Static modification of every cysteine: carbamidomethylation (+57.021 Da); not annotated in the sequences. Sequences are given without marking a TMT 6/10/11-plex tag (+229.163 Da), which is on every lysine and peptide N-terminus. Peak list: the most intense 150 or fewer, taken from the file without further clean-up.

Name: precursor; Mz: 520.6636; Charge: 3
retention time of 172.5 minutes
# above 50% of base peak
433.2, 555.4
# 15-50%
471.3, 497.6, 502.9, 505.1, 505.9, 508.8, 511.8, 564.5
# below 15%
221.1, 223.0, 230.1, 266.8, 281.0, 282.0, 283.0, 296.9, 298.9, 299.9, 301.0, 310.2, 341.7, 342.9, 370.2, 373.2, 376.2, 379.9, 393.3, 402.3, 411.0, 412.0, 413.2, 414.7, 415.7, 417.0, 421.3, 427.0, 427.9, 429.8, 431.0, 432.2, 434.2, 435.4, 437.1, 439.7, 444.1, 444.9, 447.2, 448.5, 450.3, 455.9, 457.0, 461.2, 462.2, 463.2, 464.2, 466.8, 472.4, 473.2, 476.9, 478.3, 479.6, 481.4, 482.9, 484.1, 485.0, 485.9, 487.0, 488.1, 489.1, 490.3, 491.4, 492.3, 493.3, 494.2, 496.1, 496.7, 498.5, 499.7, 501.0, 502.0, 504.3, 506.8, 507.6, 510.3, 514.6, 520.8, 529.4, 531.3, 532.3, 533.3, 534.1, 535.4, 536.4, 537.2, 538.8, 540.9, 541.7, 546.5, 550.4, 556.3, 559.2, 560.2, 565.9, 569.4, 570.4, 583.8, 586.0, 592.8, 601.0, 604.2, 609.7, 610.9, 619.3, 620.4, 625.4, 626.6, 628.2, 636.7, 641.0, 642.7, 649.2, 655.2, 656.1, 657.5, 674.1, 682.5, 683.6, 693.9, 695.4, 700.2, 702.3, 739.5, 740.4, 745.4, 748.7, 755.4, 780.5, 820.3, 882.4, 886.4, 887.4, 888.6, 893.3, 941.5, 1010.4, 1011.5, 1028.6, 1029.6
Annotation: 555.4 -> b9-H2O^2+, 433.2 -> y2, 564.5 -> b9^2+, 471.3 -> b7^2+, 434.2 -> y2 iso1, 532.3 -> y3, 496.7 -> y8^2+, 376.2 -> y1, 619.3 -> y4, 569.4 -> b3, 682.5 -> b4, 941.5 -> b7, 620.4 -> y4 iso1, 439.7 -> y7^2+, 1028.6 -> b8, 739.5 -> b5, 683.6 -> b4 iso1, 570.4 -> b3 iso1, 533.3 -> y3 iso1, 1029.6 -> b8 iso1, 740.4 -> b5 iso1
Proposed sequence: LLIIGN[Deamidated]SSVGK - speculative, 30%; else LLLIGN[Deamidated]SSVGK - speculative, 30%; else ILIIGN[Deamidated]SSVGK - speculative, 30%
The I/L forms fit the peaks equally well.
Measured neutral mass: 1558.969 Da

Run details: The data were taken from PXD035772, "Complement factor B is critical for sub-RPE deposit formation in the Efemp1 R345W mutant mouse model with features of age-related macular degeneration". Species sampled: Mus musculus. enzyme=trypsin. Mass spectrometer: Orbitrap Fusion Lumos. Fragmentation method: CID. Fragment masses are of low resolution, good to about 0.5 m/z.